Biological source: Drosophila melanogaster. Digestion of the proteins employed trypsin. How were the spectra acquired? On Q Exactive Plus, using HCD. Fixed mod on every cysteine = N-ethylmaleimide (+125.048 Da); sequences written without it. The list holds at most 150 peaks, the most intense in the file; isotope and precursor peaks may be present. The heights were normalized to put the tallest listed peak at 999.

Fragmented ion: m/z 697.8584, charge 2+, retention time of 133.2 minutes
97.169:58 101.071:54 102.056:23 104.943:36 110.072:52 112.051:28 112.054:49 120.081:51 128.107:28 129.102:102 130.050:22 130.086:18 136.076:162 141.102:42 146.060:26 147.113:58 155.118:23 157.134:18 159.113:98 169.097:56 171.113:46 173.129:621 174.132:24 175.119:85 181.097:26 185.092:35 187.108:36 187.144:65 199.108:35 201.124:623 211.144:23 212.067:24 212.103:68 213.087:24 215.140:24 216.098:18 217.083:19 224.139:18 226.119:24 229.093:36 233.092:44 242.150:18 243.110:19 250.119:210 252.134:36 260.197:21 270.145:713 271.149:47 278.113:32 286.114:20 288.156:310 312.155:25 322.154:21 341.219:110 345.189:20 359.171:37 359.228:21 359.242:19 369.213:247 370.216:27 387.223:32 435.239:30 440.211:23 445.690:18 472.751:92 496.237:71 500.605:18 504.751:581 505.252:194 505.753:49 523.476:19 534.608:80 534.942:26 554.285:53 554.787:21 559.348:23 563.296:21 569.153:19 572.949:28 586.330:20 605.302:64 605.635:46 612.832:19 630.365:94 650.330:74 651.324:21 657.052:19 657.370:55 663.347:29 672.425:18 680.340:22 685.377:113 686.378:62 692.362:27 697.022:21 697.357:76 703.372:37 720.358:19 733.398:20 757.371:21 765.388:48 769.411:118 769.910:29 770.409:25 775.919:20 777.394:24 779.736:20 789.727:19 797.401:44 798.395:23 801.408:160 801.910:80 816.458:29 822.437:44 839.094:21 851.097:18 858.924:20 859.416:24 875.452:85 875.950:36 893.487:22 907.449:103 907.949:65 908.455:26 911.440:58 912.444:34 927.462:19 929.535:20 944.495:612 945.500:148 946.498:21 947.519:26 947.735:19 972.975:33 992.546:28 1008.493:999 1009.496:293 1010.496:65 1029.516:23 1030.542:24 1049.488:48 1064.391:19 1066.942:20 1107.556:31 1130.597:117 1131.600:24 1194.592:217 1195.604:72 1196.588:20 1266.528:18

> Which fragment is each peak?
175.119 is y1 +R, 322.154 is y2 +M[Oxidation], 435.239 is y3 +I, 563.296 is y4 +Q, 650.330 is y5 +S, 797.401 is y6 +F, 911.440 is y7 +N, 1008.493 is y8 +P, 504.751 is y8²⁺, 1107.556 is y9 +V, 554.285 is y9²⁺, 1194.592 is y10 +S, 201.124 is b2 +TV, 288.156 is b3 +S, 387.223 is b4 +V, 586.330 is y5-CH4SO, 733.398 is y6-CH4SO, 944.495 is y8-CH4SO, 472.751 is y8-CH4SO²⁺, 496.237 is y8-NH3²⁺, 1130.597 is y10-CH4SO, 270.145 is b3-H2O, 369.213 is b4-H2O, 173.129 is a2, 359.228 is a4, 159.113 is internal-VS-CO, 169.097 is internal-VS-H2O, 187.108 is internal-VS, 212.103 is internal-PN, 216.098 is internal-SQ, 242.150 is internal-QI, 359.171 is internal-PNF, 101.071 is immonium Q, 120.081 is immonium F, 174.132 is a2+i, 271.149 is b3-H2O+i, 370.216 is b4-H2O+i, 505.252 is y8²⁺+i, 505.753 is y8²⁺+2i, 554.787 is y9²⁺+i, 912.444 is y7+i, 945.500 is y8-CH4SO+i, 946.498 is y8-CH4SO+2i, 1009.496 is y8+i, 1010.496 is y8+2i, 1131.600 is y10-CH4SO+i, 1195.604 is y10+i

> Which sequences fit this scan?
TVSVPNFSQIM[Oxidation]R (0.99)
Likely co-fragmented peptide: NYPDPM[Oxidation]EVVHKYGADALR, 3+, precursor 697.67. Ions: 278.113 is b2, 359.242 is y3, 765.388 is y7, 893.487 is y8, 1030.542 is y9